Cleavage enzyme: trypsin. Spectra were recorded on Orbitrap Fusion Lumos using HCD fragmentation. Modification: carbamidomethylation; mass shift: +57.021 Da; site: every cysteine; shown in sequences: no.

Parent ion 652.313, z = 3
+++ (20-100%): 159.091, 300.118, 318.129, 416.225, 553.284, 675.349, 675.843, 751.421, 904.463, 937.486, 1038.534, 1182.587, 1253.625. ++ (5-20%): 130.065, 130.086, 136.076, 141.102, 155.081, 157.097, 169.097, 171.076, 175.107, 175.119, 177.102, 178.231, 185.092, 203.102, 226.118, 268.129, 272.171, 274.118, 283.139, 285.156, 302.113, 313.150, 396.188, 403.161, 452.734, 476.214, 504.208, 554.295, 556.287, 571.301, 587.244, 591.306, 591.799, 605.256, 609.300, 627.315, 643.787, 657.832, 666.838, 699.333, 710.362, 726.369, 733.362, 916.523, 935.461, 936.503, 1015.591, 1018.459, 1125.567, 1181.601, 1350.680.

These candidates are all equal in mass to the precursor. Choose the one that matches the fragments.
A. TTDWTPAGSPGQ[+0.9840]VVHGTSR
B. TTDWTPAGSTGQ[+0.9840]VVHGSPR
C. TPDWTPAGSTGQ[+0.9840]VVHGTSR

B - TTDWTPAGSTGQ[+0.9840]VVHGSPR.

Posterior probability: 0.95
Fragment assignments:
175.119  y1+
272.171  y2+
416.225  y4+
553.284  y5+
751.421  y7+
937.486  y9+
1038.534  y10+
1125.567  y11+
1182.587  y12+
591.799  y12++
1253.625  y13+
627.315  y13++
1350.680  y14+
675.843  y14++
726.369  y15++
203.102  b2+
318.129  b3+
504.208  b4+
605.256  b5+
1018.459  b10+
666.838  y14-H2O++
185.092  b2-H2O+
300.118  b3-H2O+
587.244  b5-H2O+
175.107  a2+
476.214  a4+
141.102  int(PA-CO)
169.097  int(PA)
226.118  int(PAG)
274.118  int(DW-CO)
302.113  int(DW)
313.150  int(PAGS)
403.161  int(TDW)
159.091  Imm-W